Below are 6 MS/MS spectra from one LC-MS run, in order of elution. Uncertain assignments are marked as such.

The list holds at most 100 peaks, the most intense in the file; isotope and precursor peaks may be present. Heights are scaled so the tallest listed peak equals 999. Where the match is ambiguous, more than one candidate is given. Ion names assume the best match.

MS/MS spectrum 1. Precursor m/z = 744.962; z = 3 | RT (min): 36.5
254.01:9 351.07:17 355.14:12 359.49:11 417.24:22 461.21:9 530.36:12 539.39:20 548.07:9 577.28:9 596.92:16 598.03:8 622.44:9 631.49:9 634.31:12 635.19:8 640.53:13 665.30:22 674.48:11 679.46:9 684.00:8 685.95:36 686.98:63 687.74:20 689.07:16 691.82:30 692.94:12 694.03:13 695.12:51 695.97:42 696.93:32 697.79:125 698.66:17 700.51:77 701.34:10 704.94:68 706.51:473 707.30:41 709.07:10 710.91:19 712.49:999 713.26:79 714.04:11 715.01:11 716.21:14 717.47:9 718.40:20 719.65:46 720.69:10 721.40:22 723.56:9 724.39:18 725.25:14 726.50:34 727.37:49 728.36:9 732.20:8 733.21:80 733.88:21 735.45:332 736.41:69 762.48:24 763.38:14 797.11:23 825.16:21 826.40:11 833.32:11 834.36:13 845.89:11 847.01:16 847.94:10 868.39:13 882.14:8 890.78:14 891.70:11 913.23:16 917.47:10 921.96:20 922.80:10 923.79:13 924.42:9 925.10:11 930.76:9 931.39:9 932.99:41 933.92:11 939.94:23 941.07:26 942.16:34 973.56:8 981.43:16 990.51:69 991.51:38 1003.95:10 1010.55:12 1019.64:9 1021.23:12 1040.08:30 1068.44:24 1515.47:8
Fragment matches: [(417.24, "y(7)^2+"), (704.94, "y(12)^2+"), (762.48, "y(13)^2+"), (939.94, "y(16)^2+"), (990.51, "y(17)^2+"), (1040.08, "y(18)^2+"), (1068.44, "y(19)^2+"), (825.16, "b(8)"), (727.37, "b(8)-98"), (691.82, "b(13)-18^2+"), (712.49, "precursor-98^3+"), (728.36, "b(8)-98 M+1")]
Suggested sequence: PGVTSTS[Phospho]DSEDEDDQEGEKK
Assignment confidence: 0.55
Also possible: PGVTS[Phospho]TSDSEDEDDQEGEKK (0.20); PGVTST[Phospho]SDSEDEDDQEGEKK (0.10); PGVTSTSDS[Phospho]EDEDDQEGEKK (0.05)
Same sequence; the site is what is uncertain.

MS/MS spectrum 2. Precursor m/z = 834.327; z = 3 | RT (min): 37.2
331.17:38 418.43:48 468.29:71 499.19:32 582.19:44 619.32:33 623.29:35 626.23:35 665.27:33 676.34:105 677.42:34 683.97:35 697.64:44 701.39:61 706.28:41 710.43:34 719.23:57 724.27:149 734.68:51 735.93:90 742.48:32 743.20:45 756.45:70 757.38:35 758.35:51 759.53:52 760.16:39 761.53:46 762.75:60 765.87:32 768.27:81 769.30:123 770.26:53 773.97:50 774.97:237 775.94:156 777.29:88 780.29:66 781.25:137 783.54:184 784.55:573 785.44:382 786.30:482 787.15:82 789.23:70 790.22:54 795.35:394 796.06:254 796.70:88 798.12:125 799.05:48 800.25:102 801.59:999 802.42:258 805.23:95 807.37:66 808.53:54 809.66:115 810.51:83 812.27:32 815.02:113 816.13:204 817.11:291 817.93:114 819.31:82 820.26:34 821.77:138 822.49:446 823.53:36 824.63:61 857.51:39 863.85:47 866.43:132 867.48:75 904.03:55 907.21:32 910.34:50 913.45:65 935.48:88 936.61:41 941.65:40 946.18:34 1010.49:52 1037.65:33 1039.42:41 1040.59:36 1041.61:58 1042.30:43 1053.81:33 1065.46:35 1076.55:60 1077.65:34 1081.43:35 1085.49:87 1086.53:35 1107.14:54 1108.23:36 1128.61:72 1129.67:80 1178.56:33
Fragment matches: no ion series assigned
Suggested sequence: not identified

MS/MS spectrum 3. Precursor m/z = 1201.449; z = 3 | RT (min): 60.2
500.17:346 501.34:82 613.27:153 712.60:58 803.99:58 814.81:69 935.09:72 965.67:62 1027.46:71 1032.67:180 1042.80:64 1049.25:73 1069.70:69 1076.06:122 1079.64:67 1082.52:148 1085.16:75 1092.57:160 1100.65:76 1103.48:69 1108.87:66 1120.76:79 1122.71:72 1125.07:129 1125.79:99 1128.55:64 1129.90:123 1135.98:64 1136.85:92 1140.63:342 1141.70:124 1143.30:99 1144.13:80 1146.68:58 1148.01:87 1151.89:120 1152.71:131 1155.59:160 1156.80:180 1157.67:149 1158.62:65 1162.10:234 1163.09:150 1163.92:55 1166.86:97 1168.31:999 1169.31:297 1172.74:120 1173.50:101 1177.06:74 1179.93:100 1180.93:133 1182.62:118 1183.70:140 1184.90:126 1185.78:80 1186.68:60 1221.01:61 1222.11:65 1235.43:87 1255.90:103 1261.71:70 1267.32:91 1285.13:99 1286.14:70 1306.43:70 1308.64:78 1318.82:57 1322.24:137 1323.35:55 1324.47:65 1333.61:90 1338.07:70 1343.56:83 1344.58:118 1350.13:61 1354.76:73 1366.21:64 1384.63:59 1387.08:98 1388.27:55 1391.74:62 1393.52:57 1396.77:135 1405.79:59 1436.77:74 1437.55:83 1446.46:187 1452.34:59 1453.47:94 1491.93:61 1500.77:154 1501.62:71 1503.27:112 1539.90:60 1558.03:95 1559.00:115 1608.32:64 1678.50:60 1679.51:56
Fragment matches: [(500.17, "y(4)"), (613.27, "y(5)"), (1069.70, "y(9)"), (1032.67, "y(17)^2+"), (1140.63, "y(19)^2+"), (1500.77, "y(25)^2+"), (1558.03, "y(26)^2+"), (1324.47, "y(12)-98"), (803.99, "y(14)-98^2+"), (1343.56, "y(23)-98^2+"), (1125.07, "b(19)-98^2+ or y(28)^3+"), (1322.24, "b(11) or b(22)-18^2+"), (1168.31, "precursor-98^3+"), (501.34, "y(4) M+1")]
Suggested sequence: EVEEDSEDEEMSEDEDDS[Phospho]S[Phospho]GEEEVVIPQKK via the M+1 peak
Assignment confidence: 0.55
Also possible: EVEEDSEDEEMS[Phospho]EDEDDSS[Phospho]GEEEVVIPQKK via the M+1 peak (0.25); EVEEDSEDEEMS[Phospho]EDEDDS[Phospho]SGEEEVVIPQKK via the M+1 peak (0.15)
Same sequence; the site is what is uncertain.

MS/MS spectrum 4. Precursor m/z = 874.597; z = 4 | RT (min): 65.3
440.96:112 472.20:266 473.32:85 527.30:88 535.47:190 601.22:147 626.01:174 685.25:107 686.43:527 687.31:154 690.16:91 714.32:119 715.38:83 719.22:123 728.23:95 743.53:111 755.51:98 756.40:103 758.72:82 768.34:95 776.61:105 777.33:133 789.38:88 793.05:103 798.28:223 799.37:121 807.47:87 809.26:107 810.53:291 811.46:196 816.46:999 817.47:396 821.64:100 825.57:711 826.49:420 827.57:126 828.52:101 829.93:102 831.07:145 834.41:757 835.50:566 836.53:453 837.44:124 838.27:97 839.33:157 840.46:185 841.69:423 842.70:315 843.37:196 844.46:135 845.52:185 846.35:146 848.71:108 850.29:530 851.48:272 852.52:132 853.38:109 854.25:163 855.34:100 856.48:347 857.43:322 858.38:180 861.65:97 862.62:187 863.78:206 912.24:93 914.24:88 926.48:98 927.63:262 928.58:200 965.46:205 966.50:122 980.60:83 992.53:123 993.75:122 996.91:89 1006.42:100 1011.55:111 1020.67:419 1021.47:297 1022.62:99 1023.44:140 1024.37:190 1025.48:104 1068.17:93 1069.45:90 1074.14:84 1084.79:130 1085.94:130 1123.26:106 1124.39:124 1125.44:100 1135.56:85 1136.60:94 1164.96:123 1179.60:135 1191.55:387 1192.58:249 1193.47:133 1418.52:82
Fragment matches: [(472.20, "y(4)"), (601.22, "y(5)"), (714.32, "y(6)"), (843.37, "y(7)"), (1069.45, "y(9)"), (834.41, "y(13)^2+"), (927.63, "y(15)^2+"), (1020.67, "y(17)^2+"), (1135.56, "y(19)^2+"), (1023.44, "b(10)"), (1124.39, "b(11)"), (821.64, "b(16)^2+"), (1123.26, "b(21)^2+"), (1074.14, "b(21)-98^2+"), (850.29, "precursor-98^4+"), (473.32, "y(4) M+1"), (844.46, "y(7) M+1"), (1125.44, "b(11) M+1")]
Suggested sequence: GSAES[Phospho]PDEGITTTEGEGEC[Carbamidomethyl]EQT[Phospho]PEELEPVEK via the M+1 peak
Assignment confidence: 0.80
Also possible: GS[Phospho]AESPDEGITTTEGEGEC[Carbamidomethyl]EQT[Phospho]PEELEPVEK via the M+1 peak (0.15)
Same sequence; the site is what is uncertain.

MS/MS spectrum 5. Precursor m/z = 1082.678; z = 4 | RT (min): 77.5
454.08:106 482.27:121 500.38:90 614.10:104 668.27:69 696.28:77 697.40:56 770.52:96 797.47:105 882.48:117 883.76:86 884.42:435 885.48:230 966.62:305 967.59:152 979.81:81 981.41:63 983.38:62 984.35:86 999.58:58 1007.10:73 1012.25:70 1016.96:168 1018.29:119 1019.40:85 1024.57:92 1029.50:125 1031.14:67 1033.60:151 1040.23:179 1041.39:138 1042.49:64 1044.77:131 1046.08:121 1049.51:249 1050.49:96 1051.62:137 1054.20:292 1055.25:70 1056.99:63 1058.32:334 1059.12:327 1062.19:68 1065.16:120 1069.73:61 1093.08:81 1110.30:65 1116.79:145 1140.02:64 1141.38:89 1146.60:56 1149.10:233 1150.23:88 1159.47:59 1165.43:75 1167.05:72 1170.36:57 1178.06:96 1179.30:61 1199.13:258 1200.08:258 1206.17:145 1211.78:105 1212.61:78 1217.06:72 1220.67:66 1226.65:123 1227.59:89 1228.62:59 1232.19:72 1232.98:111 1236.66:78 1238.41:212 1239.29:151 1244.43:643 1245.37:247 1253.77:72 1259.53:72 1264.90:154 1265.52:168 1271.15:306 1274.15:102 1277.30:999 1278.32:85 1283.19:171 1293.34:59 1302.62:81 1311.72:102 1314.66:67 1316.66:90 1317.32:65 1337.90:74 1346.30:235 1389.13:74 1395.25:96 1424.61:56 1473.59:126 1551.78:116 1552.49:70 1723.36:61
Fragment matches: [(696.28, "y(5)"), (797.47, "y(6)"), (884.42, "y(7)"), (983.38, "y(8)"), (1226.65, "y(11)"), (770.52, "y(14)^2+"), (882.48, "y(16)^2+"), (966.62, "y(18)^2+"), (1277.30, "y(35)^3+"), (1314.66, "y(36)^3+"), (500.38, "b(5)"), (668.27, "b(7)"), (984.35, "b(10)"), (1199.13, "b(22)^2+"), (1283.19, "b(24)^2+"), (1311.72, "b(25)^2+"), (1395.25, "b(26)^2+"), (1551.78, "b(29)^2+"), (1424.61, "y(13)-18"), (482.27, "b(5)-18"), (1274.15, "b(24)-18^2+"), (1302.62, "b(25)-18^2+"), (1346.30, "b(26)-98^2+"), (1244.43, "y(34)^3+ or y(35)-98^3+"), (1058.32, "precursor-98^4+"), (885.48, "y(7) M+1"), (1227.59, "y(11) M+1")]
Suggested sequence: EADALPASTQEQDQAHGS[Phospho]SS[Phospho]PEPAGS[Phospho]PSEGEGVSTWESFK
Assignment confidence: 0.15
Also possible: EADALPAS[Phospho]TQEQDQAHGSSS[Phospho]PEPAGS[Phospho]PSEGEGVSTWESFK (0.10); EADALPASTQEQDQAHGSS[Phospho]S[Phospho]PEPAGS[Phospho]PSEGEGVSTWESFK (0.10); EADALPAS[Phospho]TQEQDQAHGSS[Phospho]SPEPAGS[Phospho]PSEGEGVSTWESFK (0.05)
Same sequence; the site is what is uncertain.

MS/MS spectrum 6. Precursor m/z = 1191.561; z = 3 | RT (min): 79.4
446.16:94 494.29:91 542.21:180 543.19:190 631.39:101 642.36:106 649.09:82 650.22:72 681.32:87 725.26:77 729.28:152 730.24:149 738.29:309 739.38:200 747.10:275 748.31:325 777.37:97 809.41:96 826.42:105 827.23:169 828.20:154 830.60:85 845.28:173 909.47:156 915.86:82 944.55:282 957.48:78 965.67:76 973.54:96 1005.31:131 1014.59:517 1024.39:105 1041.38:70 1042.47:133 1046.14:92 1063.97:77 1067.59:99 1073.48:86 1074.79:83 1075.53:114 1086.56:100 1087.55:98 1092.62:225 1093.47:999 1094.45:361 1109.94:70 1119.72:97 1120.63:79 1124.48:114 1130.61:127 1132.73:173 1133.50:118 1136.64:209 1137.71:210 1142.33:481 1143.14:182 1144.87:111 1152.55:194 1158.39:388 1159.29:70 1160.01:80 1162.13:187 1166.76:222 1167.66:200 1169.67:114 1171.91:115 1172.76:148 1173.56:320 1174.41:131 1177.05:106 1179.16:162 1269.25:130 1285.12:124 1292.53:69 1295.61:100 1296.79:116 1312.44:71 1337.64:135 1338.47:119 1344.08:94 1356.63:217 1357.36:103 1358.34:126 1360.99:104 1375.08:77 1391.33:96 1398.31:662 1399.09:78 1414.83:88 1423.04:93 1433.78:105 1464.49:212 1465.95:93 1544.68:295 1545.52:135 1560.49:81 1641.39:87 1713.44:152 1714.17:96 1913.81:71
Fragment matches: [(446.16, "y(4)"), (642.36, "y(6)"), (729.28, "y(7)"), (957.48, "y(9)"), (747.10, "y(14)^2+"), (830.60, "y(15)^2+"), (1014.59, "y(19)^2+"), (1398.31, "y(26)^2+"), (1433.78, "y(27)^2+"), (777.37, "b(8)"), (973.54, "b(10)"), (1544.68, "b(15)"), (1465.95, "b(28)^2+"), (1913.81, "y(18)-17"), (965.67, "y(19)-98^2+"), (1130.61, "b(22)-18^2+"), (1356.63, "b(26)-18^2+"), (1158.39, "precursor-98^3+"), (1545.52, "b(15) M+1")]
Suggested sequence: SSPGLYTAPVQDSLQPTAVS[Phospho]PTYSSDISPVSPSR via the M+1 peak
Assignment confidence: 0.35
Also possible: SSPGLYTAPVQDSLQPTAVSPTY[Phospho]SSDISPVSPSR via the M+1 peak (0.15); SSPGLYTAPVQDSLQPTAVSPTYSS[Phospho]DISPVSPSR via the M+1 peak (0.05)
Same sequence; the site is what is uncertain.

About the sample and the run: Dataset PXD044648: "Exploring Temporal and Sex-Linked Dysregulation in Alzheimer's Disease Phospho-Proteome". Organism(s): Mus musculus. Hippocampus lysed in 2% SDS with protease/phosphatase inhibitors, FASP digestion with LysC/trypsin, C18 desalting, TiO2 phosphopeptide enrichment; 300 ng injected, randomized; NanoAcquity UPLC with Orbitrap Elite LC-MS/MS. Conditions of this sample: material: hippocampus; time: 9 months of age; extract: TiO2-enriched phosphopeptides. Digestion protease: trypsin. Tandem mass spectra were obtained on LTQ Orbitrap Elite by means of CID fragmentation. Fragment tolerance: 0.5 m/z.